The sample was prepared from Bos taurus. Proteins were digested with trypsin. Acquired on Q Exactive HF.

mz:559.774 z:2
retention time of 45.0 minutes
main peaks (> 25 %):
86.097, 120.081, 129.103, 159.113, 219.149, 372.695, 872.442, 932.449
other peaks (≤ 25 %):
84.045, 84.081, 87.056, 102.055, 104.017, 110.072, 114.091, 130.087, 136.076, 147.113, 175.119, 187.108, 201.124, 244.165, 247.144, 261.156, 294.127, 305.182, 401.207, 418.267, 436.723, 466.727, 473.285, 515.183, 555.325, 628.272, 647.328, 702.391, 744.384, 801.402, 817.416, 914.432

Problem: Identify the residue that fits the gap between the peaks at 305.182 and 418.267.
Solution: Gap: 113.085 | Match: leucine or isoleucine (L/I) | Residue mass: 113.084

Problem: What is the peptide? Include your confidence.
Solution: SVDDFHLGTK
Confidence: 0.90

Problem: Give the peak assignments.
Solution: imm. K-NH3 (84.081); imm. L/I (86.097); imm. H (110.072); imm. F (120.081); y1-H2O (129.103); y1-NH3 (130.087); y1 (147.113); a2 (159.113); b2 (187.108); y3 (305.182); y4 (418.267); y8(2+) (466.727); y5 (555.325); y6 (702.391); y7 (817.416); y8-H2O (914.432); y8 (932.449)